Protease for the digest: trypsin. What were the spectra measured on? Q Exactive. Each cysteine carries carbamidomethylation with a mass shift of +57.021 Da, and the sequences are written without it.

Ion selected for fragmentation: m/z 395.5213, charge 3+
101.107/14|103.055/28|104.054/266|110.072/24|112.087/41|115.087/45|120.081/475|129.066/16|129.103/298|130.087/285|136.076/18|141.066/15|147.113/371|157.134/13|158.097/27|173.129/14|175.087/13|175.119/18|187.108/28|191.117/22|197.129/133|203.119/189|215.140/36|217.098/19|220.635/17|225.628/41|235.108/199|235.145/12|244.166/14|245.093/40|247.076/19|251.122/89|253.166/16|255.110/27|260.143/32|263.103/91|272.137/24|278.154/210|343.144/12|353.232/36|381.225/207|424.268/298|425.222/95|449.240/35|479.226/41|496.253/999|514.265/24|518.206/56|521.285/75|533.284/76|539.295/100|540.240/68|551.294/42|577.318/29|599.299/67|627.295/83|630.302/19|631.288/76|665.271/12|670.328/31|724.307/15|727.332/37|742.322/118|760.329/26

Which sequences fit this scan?
ELRDMDFMK
Probability correct: 99%

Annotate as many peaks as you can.
imm(K) at 101.107 | imm(M) at 104.054 | imm(R-NH3) at 112.087 | imm(F) at 120.081 | y1-H2O+ at 129.103 | y1-NH3+ at 130.087 | y1+ at 147.113 | b3-H2O++ at 191.117 | a2+ at 215.140 | internal-DF-CO at 235.108 | internal-DM at 247.076 | y2-H2O+ at 260.143 | internal-DF at 263.103 | internal-RD at 272.137 | y2+ at 278.154 | b3-H2O+ at 381.225 | y3+ at 425.222 | b4-H2O+ at 496.253 | b4+ at 514.265 | internal-RDMD at 518.206 | b5-H2O+ at 627.295 | b6-H2O+ at 742.322 | b6+ at 760.329

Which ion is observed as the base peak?
You are looking at b4-H2O+ at m/z 496.253, which corresponds to the first 4 residues (ELRD), charge 1+ after loss of water.